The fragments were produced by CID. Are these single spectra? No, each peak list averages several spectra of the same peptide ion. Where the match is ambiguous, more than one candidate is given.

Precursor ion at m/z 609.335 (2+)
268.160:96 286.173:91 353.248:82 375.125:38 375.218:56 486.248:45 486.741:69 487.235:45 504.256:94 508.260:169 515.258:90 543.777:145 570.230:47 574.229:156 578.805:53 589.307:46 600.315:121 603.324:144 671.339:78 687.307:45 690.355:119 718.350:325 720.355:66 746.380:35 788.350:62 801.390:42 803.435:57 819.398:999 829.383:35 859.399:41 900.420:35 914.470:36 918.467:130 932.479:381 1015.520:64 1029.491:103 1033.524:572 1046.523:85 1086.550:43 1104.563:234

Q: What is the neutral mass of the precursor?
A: Result 1216.655 Da; calc: (m/z − 1.00728) × 2.

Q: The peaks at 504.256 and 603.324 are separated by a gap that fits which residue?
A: The difference is 99.068, which corresponds to valine (V), residue mass 99.068.

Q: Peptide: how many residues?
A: Peptide length = 11 residues.

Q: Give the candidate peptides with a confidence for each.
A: LATLTDVEEVK
Estimated confidence: 0.99
Could also be: none close

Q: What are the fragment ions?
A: b3-H2O 268.160, b3 286.173, y3 375.218, y4-H2O 486.248, y4-NH3 487.235, y4 504.256, y9-H2O++ 508.260, y10-H2O++ 543.777, prec-H2O++ 600.315, y5 603.324, y6 718.350, y7-H2O 801.390, y7 819.398, y8-H2O 914.470, y8 932.479, y9-H2O 1015.520, y9 1033.524, y10-H2O 1086.550, y10 1104.563

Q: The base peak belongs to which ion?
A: The ion y7 gives the peak at m/z 819.398; it corresponds to the last 7 residues (TDVEEVK), charge 1+.

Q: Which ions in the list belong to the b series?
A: b3.

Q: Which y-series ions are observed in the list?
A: y3, y4, y5, y6, y7, y8, y9 and y10.

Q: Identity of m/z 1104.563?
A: m/z: 1104.563 | Ion: y10 | Description: the last 10 residues (ATLTDVEEVK), charge 1+